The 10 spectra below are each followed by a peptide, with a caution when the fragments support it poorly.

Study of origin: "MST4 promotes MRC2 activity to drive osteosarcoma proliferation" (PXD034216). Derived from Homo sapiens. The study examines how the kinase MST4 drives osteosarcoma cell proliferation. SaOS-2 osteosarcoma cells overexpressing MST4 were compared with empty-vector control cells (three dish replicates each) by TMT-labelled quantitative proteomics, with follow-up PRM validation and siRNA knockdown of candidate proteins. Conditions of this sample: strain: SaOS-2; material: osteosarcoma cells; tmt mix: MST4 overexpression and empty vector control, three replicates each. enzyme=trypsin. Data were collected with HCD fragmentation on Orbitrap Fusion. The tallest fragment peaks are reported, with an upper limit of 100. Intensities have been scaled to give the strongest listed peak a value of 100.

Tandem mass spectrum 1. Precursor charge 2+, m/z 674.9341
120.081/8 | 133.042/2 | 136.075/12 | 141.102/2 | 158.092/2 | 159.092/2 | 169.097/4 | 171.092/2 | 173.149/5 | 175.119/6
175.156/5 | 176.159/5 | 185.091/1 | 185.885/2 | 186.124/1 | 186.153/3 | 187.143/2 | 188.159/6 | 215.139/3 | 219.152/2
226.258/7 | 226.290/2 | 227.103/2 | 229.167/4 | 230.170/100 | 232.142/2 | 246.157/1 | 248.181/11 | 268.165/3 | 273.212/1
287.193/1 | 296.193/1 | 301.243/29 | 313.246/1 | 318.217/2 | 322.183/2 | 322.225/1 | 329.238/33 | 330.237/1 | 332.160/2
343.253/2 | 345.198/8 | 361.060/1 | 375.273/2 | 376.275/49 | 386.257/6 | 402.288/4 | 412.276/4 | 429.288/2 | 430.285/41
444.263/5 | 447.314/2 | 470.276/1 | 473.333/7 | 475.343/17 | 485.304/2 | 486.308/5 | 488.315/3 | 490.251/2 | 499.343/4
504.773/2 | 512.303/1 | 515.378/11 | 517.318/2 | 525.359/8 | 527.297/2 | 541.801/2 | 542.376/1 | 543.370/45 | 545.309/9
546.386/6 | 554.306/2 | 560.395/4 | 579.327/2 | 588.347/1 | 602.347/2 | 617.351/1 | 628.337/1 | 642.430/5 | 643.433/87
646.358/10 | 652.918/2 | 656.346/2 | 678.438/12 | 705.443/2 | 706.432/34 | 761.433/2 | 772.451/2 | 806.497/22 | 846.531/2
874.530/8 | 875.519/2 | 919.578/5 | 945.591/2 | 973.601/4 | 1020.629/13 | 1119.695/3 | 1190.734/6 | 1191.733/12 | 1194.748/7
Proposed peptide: [+229.1629]-VTLYPAVK[+229.1629]
Chance of being right: 99%
Theoretical neutral mass: 1347.8532 Da; Organism: Homo sapiens; Observed mass: 1347.854 Da
Ions assigned:
ion	m/z
imm. Y	136.075
internal-PA-CO	141.102
internal-PA	169.097
internal-TL-CO	187.143
internal-TL	215.139
cleaved tag	230.170
internal-PAV	268.165
a1	301.243
b1	329.238
internal-YPA	332.160
y1	376.275
a2	402.288
b2-H2O	412.276
b2	430.285
y2	475.343
a3	515.378
b3-H2O	525.359
b3	543.370
y3	546.386
y4	643.433
a4	678.438
b4	706.432
y5	806.497
a6	846.531
b6	874.530
y6	919.578
y7	1020.629

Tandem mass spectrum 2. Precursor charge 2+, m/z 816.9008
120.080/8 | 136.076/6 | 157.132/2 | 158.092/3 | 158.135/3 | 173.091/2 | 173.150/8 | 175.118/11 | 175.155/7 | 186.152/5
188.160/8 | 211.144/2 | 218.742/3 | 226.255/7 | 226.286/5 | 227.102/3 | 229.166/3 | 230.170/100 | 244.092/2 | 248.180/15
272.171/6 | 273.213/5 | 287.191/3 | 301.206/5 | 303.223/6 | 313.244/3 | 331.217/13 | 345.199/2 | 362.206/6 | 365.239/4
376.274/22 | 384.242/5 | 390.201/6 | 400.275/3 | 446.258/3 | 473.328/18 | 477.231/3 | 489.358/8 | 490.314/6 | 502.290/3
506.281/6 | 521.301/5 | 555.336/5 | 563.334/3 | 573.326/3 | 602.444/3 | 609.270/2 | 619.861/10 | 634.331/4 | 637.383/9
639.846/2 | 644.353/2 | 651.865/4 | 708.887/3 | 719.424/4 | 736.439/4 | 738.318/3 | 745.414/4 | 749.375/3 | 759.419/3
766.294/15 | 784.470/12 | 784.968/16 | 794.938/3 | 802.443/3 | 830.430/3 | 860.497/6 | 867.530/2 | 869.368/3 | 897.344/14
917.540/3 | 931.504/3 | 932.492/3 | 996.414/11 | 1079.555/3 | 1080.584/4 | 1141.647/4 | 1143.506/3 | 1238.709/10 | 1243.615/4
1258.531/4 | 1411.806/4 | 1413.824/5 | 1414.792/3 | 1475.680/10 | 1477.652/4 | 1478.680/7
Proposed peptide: [+229.1629]-C[+57.0215]SC[+57.0215]EMVFNK[+229.1629]
Chance of being right: 99%
Theoretical neutral mass: 1631.7876 Da; Organism: Homo sapiens; Observed mass: 1631.787 Da
Ions assigned:
ion	m/z
imm. F	120.080
cleaved tag	230.170
a1	362.206
y1	376.274
b1	390.201
b2	477.231
y2	490.314
a3	609.270
y3	637.383
y4-NH3	719.424
b4	766.294
b5	897.344
b6	996.414
y8	1243.615

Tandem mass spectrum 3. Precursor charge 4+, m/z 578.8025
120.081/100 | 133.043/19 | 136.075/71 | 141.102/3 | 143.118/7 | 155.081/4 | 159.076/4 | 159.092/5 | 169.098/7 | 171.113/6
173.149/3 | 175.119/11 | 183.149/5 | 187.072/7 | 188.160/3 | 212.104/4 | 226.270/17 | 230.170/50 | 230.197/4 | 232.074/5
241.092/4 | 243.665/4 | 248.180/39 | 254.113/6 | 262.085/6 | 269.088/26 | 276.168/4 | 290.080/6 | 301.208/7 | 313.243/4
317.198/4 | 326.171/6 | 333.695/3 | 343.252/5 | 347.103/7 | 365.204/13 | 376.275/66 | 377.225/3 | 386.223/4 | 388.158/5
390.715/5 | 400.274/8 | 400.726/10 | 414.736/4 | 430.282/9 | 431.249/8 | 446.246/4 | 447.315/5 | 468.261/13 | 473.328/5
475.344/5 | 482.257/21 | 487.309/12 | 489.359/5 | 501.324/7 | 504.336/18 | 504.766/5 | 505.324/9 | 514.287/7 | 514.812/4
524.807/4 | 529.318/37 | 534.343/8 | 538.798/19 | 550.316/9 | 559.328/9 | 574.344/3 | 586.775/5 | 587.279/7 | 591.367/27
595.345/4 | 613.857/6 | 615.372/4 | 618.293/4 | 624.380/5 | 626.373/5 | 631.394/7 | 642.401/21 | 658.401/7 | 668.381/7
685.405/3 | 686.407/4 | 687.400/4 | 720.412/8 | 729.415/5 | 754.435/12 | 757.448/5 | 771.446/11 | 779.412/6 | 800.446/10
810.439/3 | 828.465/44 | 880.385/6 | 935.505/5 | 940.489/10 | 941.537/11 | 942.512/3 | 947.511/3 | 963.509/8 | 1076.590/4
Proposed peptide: [+229.1629]-AVELEGLAAC[+57.0215]EGEYSQK[+229.1629]
Chance of being right: 99%
Theoretical neutral mass: 2311.1772 Da; Organism: Homo sapiens; Observed mass: 2311.181 Da
Ions assigned:
ion	m/z
imm. C(cam)	133.043
imm. Y	136.075
cleaved tag	230.170
b1	301.208
internal-C[+57.0215]EG	347.103
y1	376.275
b2	400.274
y2-NH3	487.309
a3	501.324
y2	504.336
b3	529.318
y3-NH3	574.344
y3	591.367
b4-H2O	624.380
b4	642.401
y4	754.435
b5	771.446
b6	828.465
y6	940.489
b7	941.537

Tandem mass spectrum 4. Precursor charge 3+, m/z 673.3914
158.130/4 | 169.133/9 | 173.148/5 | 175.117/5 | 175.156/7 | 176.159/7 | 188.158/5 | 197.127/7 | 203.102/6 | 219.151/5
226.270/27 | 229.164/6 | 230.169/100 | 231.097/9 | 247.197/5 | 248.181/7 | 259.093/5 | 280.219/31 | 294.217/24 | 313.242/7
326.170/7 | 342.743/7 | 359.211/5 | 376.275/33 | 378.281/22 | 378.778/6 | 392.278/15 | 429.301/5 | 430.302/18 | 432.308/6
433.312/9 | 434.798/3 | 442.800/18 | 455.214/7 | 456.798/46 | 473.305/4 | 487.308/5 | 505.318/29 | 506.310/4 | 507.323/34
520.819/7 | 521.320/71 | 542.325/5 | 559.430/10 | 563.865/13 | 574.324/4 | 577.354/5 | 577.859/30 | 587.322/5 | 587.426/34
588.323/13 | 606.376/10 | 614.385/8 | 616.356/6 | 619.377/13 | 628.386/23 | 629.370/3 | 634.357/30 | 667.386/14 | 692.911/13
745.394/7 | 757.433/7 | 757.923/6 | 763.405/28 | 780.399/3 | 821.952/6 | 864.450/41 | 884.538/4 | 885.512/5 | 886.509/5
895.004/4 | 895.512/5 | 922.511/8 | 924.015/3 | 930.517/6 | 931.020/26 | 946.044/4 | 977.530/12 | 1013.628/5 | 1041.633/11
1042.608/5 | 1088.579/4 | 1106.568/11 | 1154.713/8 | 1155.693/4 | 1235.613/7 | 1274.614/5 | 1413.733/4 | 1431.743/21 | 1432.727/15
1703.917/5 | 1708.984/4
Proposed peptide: [+229.1629]-K[+229.1629]PVEELTEEEK[+229.1629]
Chance of being right: 99%
Theoretical neutral mass: 2017.1552 Da; Organism: Homo sapiens; Observed mass: 2017.152 Da
Ions assigned:
ion	m/z
internal-PV-CO	169.133
internal-PV	197.127
internal-TE-CO	203.102
cleaved tag	230.169
internal-TE	231.097
internal-EE	259.093
b1²⁺	294.217
internal-PVE	326.170
b2²⁺	342.743
y1	376.275
b3²⁺	392.278
internal-PVEE	455.214
b4²⁺	456.798
y2-H2O	487.308
y2	505.318
b5²⁺	521.320
a1	559.430
b6²⁺	577.859
b1	587.426
y3-H2O	616.356
b7-H2O²⁺	619.377
b7²⁺	628.386
y3	634.357
precursor-H2O³⁺	667.386
b8²⁺	692.911
y4-H2O	745.394
b9²⁺	757.433
y4	763.405
b10²⁺	821.952
y5	864.450
y6	977.530
b5	1041.633
y7-H2O	1088.579
y7	1106.568
b6	1154.713
y8	1235.613
y10-H2O	1413.733
y10	1431.743

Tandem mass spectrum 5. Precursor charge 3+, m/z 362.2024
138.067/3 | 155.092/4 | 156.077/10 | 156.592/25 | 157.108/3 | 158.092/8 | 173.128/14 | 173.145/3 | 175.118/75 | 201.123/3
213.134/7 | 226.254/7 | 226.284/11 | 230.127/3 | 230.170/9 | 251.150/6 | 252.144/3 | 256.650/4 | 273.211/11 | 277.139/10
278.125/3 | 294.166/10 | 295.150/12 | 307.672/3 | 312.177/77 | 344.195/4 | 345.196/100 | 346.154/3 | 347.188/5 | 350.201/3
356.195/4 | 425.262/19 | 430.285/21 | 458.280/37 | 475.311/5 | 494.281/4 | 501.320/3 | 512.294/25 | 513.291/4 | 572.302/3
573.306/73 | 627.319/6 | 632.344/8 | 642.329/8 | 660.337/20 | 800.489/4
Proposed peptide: [+229.1629]-DLDSLHR
Chance of being right: 99%
Theoretical neutral mass: 1083.5876 Da; Organism: Homo sapiens; Observed mass: 1083.585 Da
Ions assigned:
ion	m/z
y2²⁺	156.592
y1-H2O	157.108
y1-NH3	158.092
internal-SL-CO	173.128
y1	175.118
internal-SL	201.123
y3²⁺	213.134
cleaved tag	230.170
internal-LH	251.150
y4²⁺	256.650
y2-H2O	294.166
y2-NH3	295.150
y2	312.177
b1	345.196
precursor-H2O³⁺	356.195
y3	425.262
a2	430.285
b2	458.280
y4-H2O	494.281
y4	512.294
b3	573.306
y5	627.319
a4	632.344
b4-H2O	642.329
b4	660.337

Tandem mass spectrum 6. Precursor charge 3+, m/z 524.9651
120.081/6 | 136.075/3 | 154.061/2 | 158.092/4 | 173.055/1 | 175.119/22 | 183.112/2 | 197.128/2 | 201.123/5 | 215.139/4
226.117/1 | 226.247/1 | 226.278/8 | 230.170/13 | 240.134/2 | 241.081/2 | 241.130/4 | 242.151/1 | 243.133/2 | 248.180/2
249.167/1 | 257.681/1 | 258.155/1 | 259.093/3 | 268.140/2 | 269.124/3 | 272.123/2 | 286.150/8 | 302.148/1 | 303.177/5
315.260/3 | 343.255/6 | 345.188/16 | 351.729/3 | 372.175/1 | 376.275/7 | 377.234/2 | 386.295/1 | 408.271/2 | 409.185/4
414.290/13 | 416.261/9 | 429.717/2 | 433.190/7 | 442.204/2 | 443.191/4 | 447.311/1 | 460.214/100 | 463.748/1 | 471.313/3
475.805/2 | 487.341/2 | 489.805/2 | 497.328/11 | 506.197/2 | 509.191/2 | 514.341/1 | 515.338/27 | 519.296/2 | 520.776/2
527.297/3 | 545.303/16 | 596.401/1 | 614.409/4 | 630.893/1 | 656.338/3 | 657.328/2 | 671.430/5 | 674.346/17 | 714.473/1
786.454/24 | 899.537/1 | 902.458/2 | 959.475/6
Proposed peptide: [+229.1629]-LATVGDLEEIQR
Chance of being right: 99%
Theoretical neutral mass: 1571.8722 Da; Organism: Homo sapiens; Observed mass: 1571.873 Da
Ions assigned:
ion	m/z
y1-NH3	158.092
internal-GD	173.055
y1	175.119
internal-TV-H2O	183.112
internal-TV	201.123
internal-LE-CO	215.139
cleaved tag	230.170
internal-EE-H2O	241.081
internal-IQ	242.151
internal-LE	243.133
internal-EE	259.093
internal-VGD	272.123
y2-NH3	286.150
y2	303.177
a1	315.260
b1	343.255
internal-LEE	372.175
a2	386.295
b2	414.290
y3	416.261
a3	487.341
b3-H2O	497.328
b3	515.338
y9-H2O²⁺	520.776
y4-H2O	527.297
y4	545.303
b4-H2O	596.401
b4	614.409
y5-H2O	656.338
b5	671.430
y5	674.346
b6	786.454
b7	899.537
y7	902.458
y8	959.475

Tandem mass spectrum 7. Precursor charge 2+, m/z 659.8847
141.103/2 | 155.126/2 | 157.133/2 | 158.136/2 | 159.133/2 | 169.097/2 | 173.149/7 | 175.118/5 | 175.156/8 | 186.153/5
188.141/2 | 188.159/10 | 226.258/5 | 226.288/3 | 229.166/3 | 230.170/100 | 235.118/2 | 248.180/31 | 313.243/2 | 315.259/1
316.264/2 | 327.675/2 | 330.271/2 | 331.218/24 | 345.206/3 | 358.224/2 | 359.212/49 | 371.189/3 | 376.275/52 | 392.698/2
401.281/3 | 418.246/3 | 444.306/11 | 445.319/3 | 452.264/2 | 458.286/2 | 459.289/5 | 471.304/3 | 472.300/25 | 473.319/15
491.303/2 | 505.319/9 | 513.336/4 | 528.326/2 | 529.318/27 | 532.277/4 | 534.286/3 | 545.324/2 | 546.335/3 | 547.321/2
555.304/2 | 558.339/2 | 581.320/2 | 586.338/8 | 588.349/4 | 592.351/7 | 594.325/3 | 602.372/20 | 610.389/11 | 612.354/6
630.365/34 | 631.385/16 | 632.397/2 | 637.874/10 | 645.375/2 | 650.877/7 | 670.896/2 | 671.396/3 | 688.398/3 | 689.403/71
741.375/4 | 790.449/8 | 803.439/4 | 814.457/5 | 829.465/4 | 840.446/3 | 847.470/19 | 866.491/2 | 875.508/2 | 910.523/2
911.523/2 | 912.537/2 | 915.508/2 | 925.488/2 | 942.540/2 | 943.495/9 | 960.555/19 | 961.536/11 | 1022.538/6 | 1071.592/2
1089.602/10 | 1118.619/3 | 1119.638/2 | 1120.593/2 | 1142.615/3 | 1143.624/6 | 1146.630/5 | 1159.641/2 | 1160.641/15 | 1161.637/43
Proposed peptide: [+229.1629]-ELGTPSEK[+229.1629]
Chance of being right: 99%
Theoretical neutral mass: 1317.7546 Da; Organism: Homo sapiens; Observed mass: 1317.755 Da
Ions assigned:
ion	m/z
cleaved tag	230.170
a1	331.218
y4²⁺	345.206
b1	359.212
y1	376.275
a2	444.306
b2	472.300
y2	505.319
b3	529.318
y3	592.351
a4	602.372
b4-H2O	612.354
b4	630.365
precursor-H2O²⁺	650.877
y4-H2O	671.396
y4	689.403
y5	790.449
b6	814.457
y6-H2O	829.465
y6	847.470
b7-H2O	925.488
y7-H2O	942.540
b7	943.495
y7	960.555

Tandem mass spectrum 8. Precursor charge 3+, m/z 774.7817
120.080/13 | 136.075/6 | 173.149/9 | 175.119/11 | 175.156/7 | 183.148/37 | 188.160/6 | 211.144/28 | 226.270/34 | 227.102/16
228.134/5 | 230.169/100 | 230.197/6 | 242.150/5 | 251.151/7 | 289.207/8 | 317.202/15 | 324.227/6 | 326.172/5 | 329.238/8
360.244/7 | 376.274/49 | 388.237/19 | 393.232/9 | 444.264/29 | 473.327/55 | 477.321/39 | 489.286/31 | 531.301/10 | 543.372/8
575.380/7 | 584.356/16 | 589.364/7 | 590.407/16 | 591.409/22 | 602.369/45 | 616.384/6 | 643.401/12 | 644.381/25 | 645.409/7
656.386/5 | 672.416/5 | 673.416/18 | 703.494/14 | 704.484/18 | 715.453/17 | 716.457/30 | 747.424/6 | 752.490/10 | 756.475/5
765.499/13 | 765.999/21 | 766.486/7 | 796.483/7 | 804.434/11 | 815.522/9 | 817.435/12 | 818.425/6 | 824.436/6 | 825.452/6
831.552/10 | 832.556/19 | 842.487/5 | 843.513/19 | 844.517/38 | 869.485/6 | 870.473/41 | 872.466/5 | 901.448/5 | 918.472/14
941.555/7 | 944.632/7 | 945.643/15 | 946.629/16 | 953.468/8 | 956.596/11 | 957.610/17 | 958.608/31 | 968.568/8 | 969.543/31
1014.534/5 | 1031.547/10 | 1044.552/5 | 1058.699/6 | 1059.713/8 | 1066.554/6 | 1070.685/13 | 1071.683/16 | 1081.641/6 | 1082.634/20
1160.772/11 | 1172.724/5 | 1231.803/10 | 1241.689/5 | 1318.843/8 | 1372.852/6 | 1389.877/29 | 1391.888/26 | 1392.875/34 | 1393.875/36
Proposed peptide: [+229.1629]-VNSLPEVLPILNSDEPK[+229.1629]
Chance of being right: 99%
Theoretical neutral mass: 2321.3248 Da; Organism: Homo sapiens; Observed mass: 2321.323 Da
Ions assigned:
ion	m/z
cleaved tag	230.169
b1	329.238
y1	376.274
y2	473.327
y3-H2O	584.356
y3	602.369
b4	643.401
y5	804.434
b6	869.485
y6-NH3	901.448
y6	918.472
b7	968.568
y7-NH3	1014.534
y7	1031.547
b8	1081.641
y9	1241.689

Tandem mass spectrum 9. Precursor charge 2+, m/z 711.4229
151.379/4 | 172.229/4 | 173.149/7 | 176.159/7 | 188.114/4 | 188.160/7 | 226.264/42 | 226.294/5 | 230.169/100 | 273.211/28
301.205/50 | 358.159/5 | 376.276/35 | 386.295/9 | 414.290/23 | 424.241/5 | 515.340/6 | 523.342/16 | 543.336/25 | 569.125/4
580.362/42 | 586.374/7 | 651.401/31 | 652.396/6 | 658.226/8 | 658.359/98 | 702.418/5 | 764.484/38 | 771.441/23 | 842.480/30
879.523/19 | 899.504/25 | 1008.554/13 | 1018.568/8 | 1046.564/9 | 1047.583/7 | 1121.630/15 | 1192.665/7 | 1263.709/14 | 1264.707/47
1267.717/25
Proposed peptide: [+229.1629]-ALEDLAGFK[+229.1629]
Chance of being right: 50%
Other candidates: [+229.1629]-AIEDLAGFK[+229.1629], 50%
Observed mass: 1420.831 Da
Ions assigned, assuming the first:
ion	m/z
cleaved tag	230.169
a1	273.211
b1	301.205
internal-LED	358.159
y1	376.276
a2	386.295
b2	414.290
a3	515.340
y2	523.342
b3	543.336
y3	580.362
y4	651.401
b4	658.359
precursor-H2O²⁺	702.418
y5	764.484
b5	771.441
b6	842.480
y6	879.523
b7	899.504
y7	1008.554
a8	1018.568
b8	1046.564
y8	1121.630

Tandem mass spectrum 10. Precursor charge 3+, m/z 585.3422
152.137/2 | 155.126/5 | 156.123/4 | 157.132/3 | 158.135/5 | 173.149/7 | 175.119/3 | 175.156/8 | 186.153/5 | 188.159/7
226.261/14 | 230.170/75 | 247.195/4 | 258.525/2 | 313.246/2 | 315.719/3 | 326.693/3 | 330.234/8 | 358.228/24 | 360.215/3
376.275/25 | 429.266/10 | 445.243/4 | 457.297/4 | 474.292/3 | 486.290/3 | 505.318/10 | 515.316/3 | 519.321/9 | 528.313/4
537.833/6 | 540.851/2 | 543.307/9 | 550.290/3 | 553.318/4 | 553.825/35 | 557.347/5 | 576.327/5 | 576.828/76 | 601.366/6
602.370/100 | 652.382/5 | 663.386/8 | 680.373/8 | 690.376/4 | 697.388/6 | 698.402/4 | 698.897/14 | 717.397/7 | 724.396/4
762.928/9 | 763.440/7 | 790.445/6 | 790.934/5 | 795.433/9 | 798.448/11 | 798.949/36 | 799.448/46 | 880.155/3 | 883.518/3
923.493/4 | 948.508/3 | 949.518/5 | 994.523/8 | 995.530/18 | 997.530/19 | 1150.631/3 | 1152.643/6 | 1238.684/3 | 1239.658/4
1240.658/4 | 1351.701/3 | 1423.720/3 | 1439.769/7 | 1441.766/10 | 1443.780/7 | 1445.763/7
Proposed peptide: [+229.1629]-QAGGHK[+229.1629]DPEK[+229.1629]
Chance of being right: 99%
Theoretical neutral mass: 1753.0091 Da; Organism: Homo sapiens; Observed mass: 1753.005 Da
Ions assigned:
ion	m/z
cleaved tag	230.170
a1	330.234
b1	358.228
y1	376.275
b2	429.266
b3	486.290
y2	505.318
a4	515.316
b6²⁺	519.321
y5²⁺	537.833
b4	543.307
b7²⁺	576.828
y3	602.370
y8²⁺	663.386
b5	680.373
y9-NH3²⁺	690.376
y9²⁺	698.897
y4	717.397
b7	1152.643